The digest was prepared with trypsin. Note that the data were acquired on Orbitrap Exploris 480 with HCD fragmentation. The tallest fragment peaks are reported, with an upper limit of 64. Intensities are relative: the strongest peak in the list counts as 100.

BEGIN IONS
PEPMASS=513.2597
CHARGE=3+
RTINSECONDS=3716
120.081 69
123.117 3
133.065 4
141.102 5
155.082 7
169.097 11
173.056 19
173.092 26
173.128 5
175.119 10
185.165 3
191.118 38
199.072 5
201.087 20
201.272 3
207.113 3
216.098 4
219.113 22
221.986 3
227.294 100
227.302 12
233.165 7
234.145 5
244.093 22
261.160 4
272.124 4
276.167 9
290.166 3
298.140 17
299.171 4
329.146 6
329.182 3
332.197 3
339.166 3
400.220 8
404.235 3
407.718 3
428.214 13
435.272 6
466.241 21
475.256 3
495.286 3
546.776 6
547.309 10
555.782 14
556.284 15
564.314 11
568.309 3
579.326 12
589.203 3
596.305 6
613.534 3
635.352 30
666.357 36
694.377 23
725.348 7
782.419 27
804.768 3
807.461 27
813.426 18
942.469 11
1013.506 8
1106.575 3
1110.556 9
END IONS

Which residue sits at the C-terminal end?
Residue: arginine (R).

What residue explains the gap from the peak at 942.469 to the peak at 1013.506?
With a residue mass of 71.037, alanine (A) matches the gap of 71.037.

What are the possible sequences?
AEAGVPAEFSIW[Trp->Kynurenin]TR, probability 90%

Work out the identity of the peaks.
Imm-F at 120.081; y5 at 666.357; a2 at 173.092; y3 at 466.241; b2 at 201.087; y6 at 813.426; internal PAE at 298.140; y9^2 isotope at 556.284; y9^2 at 555.782; b5 at 428.214; y4 at 579.326; y7 at 942.469; y1 at 175.119; y9 at 1110.556; y2 at 276.167; y8 at 1013.506; a5 at 400.220; b8 at 725.348; b4 at 329.146; b7 at 596.305; y9-H2O^2 at 546.776; b3 at 272.124; y4^2 at 290.166; a7 at 568.309

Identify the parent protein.
Filamin-A (FLNA, P21333), residues 2251 to 2264.

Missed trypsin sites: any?
No, none.